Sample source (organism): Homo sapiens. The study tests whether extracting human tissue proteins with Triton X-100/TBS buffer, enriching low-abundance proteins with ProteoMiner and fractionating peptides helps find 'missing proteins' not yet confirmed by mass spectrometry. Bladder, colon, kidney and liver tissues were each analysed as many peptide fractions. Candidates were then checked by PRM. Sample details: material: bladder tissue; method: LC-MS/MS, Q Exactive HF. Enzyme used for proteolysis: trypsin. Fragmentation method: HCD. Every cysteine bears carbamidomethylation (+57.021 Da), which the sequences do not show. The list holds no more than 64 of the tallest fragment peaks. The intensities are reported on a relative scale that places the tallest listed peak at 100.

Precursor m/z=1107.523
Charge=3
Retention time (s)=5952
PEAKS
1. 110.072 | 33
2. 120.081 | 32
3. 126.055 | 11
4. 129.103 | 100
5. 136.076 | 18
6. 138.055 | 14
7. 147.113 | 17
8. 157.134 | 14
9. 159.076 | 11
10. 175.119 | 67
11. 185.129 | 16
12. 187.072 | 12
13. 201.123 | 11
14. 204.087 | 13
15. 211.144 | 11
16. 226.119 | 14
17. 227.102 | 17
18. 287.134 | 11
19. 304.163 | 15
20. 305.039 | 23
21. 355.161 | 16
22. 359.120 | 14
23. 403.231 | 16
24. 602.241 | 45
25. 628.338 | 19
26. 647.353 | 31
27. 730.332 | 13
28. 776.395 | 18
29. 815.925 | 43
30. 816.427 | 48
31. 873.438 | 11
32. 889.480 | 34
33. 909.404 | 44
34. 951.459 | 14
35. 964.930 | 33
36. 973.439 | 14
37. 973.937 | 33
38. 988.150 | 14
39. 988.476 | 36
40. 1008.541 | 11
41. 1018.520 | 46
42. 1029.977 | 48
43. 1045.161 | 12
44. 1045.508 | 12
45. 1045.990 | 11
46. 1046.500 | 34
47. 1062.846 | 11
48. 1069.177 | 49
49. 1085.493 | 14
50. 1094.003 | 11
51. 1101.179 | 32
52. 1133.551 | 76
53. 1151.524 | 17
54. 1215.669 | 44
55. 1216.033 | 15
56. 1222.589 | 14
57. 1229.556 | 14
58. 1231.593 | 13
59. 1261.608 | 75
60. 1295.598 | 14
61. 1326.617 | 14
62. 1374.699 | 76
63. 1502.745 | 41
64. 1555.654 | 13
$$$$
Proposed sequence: DAGDKDKEQELSEEDKQLQDELEMLVER with an M+1 precursor
Certainty: high, 90%
PTMs: none
Calculated mass: 3318.5409 Da
Share of listed intensity explained: 64%
Protein match: 26S proteasome non-ATPase regulatory subunit 2 (PSMD2, Q13200)
Location: 35-62
Organism: Homo sapiens
Precursor neutral mass: 3319.547 Da (M+1 peak)
Order not shown by the fragments: D1-A2, G3-D4, K5-D6, E8-L11, S12-E14, M24-L25
Fragment assignments:
1374.70	y11
1133.55	y9
1261.61	y10
175.12	y1
816.43	y13^2 13C
1029.98	b18^2
1018.52	y8
602.24	b6
909.40	b16^2
815.93	y13^2
1502.75	y12
889.48	y7
1046.50	y17^2 13C
973.94	b17^2 13C
964.93	b17-NH3^2
1101.18	precursor-H2O^3
647.35	y5
776.40	y6
1151.52	b20^2
403.23	y3
1216.03	b21^2
304.16	y2
1085.49	b19-NH3^2
359.12	b4
1222.59	y20-NH3^2
1295.60	y21^2
973.44	b17^2
1229.56	b11
730.33	b7
187.07	b2
1045.16	y26^3
159.08	a2
1094.00	b19^2
287.13	y2-NH3
201.12	internal LS
1045.99	y17^2
873.44	y14^2